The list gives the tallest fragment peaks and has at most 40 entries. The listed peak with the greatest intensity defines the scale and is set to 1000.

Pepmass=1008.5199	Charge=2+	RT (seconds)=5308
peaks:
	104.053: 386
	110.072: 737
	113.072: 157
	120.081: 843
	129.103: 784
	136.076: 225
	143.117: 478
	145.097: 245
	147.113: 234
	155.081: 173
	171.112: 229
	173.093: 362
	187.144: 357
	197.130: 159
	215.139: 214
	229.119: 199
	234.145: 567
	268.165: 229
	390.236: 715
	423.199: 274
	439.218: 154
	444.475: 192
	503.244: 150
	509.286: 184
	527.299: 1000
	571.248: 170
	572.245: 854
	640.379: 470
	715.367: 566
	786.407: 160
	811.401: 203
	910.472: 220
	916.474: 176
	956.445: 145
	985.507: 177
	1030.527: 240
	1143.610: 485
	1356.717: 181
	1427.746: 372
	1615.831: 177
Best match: ATLDGMANVLNEFLHGVSK
Confidence: 99%
Elemental formula: C88H142N24O28S | Monoisotopic mass: 2015.0146 Da | Intensity explained: 70% | Cleavages seen: 12 of 18 | Neutral mass: 2015.025 Da | Order not fixed by the main ion series: A1-T2, L3-D4, G5-M6, N8-V9, E12-F13, G16-V17
Ions assigned:
y5	527.30
immonium F	120.08
y1-18	129.10
immonium H	110.07
y4	390.24
y2	234.15
y10	1143.61
y6	640.38
immonium M	104.05
y13	1427.75
b2	173.09
internal TL-28	187.14
a2	145.10
y9	1030.53
y1	147.11
b3-18	268.17
internal TL	215.14
internal LD	229.12
y5-18	509.29
y12	1356.72
y15	1615.83
y8	916.47
b2-18	155.08
b6-18	571.25
internal TL-18	197.13

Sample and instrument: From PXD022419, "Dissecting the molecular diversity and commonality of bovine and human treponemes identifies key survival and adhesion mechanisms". The sample: material: cell pellet. The peptides result from digestion with trypsin. The instrument used was Q Exactive.